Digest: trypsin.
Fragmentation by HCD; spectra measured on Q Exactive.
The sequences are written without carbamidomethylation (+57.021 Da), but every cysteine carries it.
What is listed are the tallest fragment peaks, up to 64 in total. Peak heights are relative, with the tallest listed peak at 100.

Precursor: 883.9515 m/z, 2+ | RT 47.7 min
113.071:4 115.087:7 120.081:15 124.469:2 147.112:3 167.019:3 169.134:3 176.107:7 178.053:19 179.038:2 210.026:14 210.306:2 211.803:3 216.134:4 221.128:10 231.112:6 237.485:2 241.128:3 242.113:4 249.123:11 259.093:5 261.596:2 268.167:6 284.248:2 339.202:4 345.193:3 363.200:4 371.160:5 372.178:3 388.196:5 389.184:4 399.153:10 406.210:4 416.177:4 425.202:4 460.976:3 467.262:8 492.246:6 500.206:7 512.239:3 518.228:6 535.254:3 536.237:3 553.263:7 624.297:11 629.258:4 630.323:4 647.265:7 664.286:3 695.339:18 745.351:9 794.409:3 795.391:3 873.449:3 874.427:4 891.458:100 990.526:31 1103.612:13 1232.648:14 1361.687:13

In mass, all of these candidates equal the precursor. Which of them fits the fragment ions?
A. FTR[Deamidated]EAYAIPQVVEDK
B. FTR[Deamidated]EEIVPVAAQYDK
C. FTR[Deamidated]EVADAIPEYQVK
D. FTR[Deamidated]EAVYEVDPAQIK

Candidate B. Per candidate, the matched b and y ions number 6 for A, 15 for B, 6 for C and 6 for D.

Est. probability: 0.90
Fragment annotation:
120.081	immonium F
147.112	y1
221.128	a2
231.112	b2-H2O
249.123	b2
259.093	internal-EE
268.167	internal-PVA
339.202	internal-PVAA
372.178	internal-EEI
388.196	b3-H2O
389.184	b3-NH3
406.210	b3
416.177	internal-R[Deamidated]EE
425.202	y3
467.262	internal-PVAAQ
518.228	b4-NH3
535.254	b4
536.237	y4-NH3
553.263	y4
624.297	y5
630.323	internal-PVAAQY
647.265	b5-NH3
664.286	b5
695.339	y6
794.409	y7
873.449	y8-H2O
874.427	y8-NH3
891.458	y8
990.526	y9
1103.612	y10
1232.648	y11
1361.687	y12